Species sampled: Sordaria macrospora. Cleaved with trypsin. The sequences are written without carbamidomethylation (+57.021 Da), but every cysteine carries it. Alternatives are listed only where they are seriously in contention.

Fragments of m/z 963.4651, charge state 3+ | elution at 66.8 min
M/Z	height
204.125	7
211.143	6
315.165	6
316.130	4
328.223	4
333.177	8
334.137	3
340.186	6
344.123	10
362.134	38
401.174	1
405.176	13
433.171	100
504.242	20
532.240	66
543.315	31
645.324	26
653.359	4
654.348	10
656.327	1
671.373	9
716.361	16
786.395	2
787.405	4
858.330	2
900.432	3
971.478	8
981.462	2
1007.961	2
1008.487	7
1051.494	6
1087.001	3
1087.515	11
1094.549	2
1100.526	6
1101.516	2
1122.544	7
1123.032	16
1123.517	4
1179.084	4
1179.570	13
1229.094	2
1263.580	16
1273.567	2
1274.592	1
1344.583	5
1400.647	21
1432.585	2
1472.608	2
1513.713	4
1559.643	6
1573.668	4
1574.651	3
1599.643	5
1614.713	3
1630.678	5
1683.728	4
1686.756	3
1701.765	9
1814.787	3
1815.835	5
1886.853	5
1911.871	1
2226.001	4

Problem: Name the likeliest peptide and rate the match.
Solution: [Gln->pyro-Glu]-QSYAVIAASGANASTLHYEANDQPLEGK (confidence 0.99)

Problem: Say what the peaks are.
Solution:
internal PL: 211.143
y3-H2O+: 315.165
y3+: 333.177
a3+: 334.137
internal PLE: 340.186
b3-H2O+: 344.123
b3+: 362.134
a4+: 405.176
b4+: 433.171
a5+: 504.242
b5+: 532.240
y5+: 543.315
b6+: 645.324
y6-H2O+: 653.359
y6-NH3+: 654.348
y6+: 671.373
b7+: 716.361
y7+: 786.395
b8+: 787.405
y8+: 900.432
y9+: 971.478
y19++: 1007.961
y20++: 1051.494
y21++: 1087.001
y10+: 1100.526
y22++: 1122.544
y23++: 1179.084
y11+: 1263.580
b14+: 1274.592
y12+: 1400.647
y13+: 1513.713
y17+: 1886.853
y22-H2O+: 2226.001